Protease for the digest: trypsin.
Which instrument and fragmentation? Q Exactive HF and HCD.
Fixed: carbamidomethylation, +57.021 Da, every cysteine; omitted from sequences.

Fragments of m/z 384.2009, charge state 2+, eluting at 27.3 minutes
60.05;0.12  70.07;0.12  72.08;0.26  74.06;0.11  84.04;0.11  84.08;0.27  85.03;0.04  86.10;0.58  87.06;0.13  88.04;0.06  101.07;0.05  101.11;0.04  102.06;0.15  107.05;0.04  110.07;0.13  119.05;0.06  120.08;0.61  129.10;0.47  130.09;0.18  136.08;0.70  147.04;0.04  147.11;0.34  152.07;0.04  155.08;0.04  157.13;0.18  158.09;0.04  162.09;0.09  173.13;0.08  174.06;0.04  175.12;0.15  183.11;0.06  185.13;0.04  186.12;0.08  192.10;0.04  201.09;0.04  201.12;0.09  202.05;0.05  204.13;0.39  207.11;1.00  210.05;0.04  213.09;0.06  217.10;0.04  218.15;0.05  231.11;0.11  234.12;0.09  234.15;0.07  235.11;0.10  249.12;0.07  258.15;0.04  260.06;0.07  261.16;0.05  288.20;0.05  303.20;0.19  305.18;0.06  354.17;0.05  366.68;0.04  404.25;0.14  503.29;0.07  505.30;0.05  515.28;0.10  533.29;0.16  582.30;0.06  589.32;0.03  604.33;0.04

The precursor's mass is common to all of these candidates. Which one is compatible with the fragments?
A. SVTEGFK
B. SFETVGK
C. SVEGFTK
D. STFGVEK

Option B, SFETVGK.

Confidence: 0.99
Peaks accounted for: y1 = 147.11, y2 = 204.13, y3 = 303.20, y4 = 404.25, y5 = 533.29, b2 = 235.11, y1-H2O = 129.10, y1-NH3 = 130.09, y2-H2O = 186.12, y5-H2O = 515.28, y5-H2O^2 = 258.15, b2-H2O = 217.10, a1 = 60.05, a2 = 207.11, internal-TV-CO = 173.13, internal-TV-H2O = 183.11, internal-TV = 201.12, Imm-V = 72.08, Imm-T = 74.06, Imm-E-H2O = 84.04, Imm-K-NH3 = 84.08, Imm-K = 101.11, Imm-E = 102.06, Imm-F = 120.08